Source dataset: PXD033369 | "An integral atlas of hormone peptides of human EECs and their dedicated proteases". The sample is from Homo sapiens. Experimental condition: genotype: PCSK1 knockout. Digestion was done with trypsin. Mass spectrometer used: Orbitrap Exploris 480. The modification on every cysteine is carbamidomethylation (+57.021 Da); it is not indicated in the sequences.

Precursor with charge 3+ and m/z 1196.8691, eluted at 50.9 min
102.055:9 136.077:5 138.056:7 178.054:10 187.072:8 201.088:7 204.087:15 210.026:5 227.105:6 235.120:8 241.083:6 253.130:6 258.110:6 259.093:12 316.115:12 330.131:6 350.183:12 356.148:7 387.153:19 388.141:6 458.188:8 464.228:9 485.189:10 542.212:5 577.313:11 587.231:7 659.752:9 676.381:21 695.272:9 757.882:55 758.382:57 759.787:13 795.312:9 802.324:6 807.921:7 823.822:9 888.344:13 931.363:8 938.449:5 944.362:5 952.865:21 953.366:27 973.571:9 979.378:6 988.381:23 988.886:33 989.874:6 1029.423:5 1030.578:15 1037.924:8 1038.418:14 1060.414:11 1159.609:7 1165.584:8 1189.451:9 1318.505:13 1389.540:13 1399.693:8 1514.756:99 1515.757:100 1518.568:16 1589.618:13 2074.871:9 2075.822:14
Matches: {"REEEEEEEEEAEAGEEAVPEEEGPTVVLNPHP": 0.99}
Mods: none | Theoretical neutral mass: 3587.5547 Da | Intensity explained: 86% | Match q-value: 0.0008 | Protein: Chromogranin-A (CHGA, P10645) | Protein positions: 227-258 | Neutral mass: 3587.585 Da | Stretches of unproven order: R1-E6, P19-E21, G23-V26, H31-P32
Assigned peaks:
102.055 → immonium E
187.072 → internal GE
201.088 → internal EA
227.105 → internal PE
235.120 → y2-H2O
241.083 → internal EE-H2O
253.130 → y2
258.110 → internal EAG
259.093 → internal EE
316.115 → internal GEE
330.131 → internal EEA
350.183 → y3
356.148 → internal PEE
387.153 → internal EAGE
464.228 → y4
485.189 → internal PEEE
542.212 → internal PEEEG
577.313 → y5
659.752 → b10^2
676.381 → y6
695.272 → b11^2
757.882 → y14^2
758.382 → y14^2 M+1
759.787 → b12^2
795.312 → b13^2
802.324 → b6
823.822 → b14^2
888.344 → b15^2
931.363 → b7
952.865 → b16^2
953.366 → b16^2 M+1
979.378 → b17-H2O^2
988.381 → b17^2
988.886 → b17^2 M+1
1030.578 → y10
1037.924 → b18^2
1038.418 → b18^2 M+1
1060.414 → b8
1159.609 → y11
1189.451 → b9
1318.505 → b10
1389.540 → b11
1399.693 → y13-H2O
1514.756 → y14
1515.757 → y14 M+1
1518.568 → b12
1589.618 → b13